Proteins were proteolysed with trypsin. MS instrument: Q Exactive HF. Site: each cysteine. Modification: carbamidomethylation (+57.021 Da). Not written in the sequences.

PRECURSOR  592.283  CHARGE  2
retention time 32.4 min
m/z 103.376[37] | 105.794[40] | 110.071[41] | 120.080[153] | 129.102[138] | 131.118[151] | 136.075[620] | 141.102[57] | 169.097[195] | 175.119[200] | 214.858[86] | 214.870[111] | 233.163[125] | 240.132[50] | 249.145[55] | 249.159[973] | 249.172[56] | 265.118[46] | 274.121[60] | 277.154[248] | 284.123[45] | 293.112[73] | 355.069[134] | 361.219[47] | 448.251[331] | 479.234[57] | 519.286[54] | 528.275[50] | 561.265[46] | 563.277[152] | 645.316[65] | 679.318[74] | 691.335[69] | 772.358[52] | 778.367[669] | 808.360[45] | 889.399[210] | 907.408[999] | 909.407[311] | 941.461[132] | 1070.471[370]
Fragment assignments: [(907.408, "y8"), (249.159, "a2"), (778.367, "y7"), (136.075, "immonium Y"), (1070.471, "y9"), (448.251, "y4"), (277.154, "b2"), (889.399, "y8-18"), (175.119, "y1"), (563.277, "y5"), (293.112, "internal-YE"), (691.335, "y6"), (361.219, "y3"), (265.118, "internal-YE-28")]
Assignment: IYESQDSSVR
Estimated confidence: very high
Elemental formula: C49H78N14O20
Calculated monoisotopic mass: 1182.5517 Da
Backbone bonds with an ion: 8 of 9
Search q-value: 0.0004
Observed mass: 1182.551 Da
Residues whose order the peaks leave open: S8-V9